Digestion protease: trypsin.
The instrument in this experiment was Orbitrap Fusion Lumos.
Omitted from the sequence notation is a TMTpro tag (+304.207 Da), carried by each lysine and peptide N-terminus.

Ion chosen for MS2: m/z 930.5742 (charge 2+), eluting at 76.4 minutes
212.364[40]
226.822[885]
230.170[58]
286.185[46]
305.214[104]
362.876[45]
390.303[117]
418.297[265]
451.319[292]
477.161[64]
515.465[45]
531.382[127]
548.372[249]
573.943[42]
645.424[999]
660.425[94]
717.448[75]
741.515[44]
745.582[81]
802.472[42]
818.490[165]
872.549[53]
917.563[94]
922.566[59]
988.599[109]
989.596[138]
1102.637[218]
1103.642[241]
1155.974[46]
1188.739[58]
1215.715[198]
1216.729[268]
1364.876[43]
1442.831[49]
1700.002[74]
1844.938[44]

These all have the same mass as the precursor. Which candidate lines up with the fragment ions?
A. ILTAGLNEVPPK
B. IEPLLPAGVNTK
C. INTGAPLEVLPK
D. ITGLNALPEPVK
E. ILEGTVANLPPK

The answer is E, ILEGTVANLPPK.

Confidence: 99%
Interpreted peaks:
mz,ion
451.32,y1
548.37,y2
645.42,y3
872.55,y5
1442.83,y11
418.30,b1
531.38,b2
660.43,b3
717.45,b4
818.49,b5
917.56,b6
988.60,b7
1102.64,b8
1215.72,b9
390.30,a1
305.21,whole tag
1103.64,b8 13C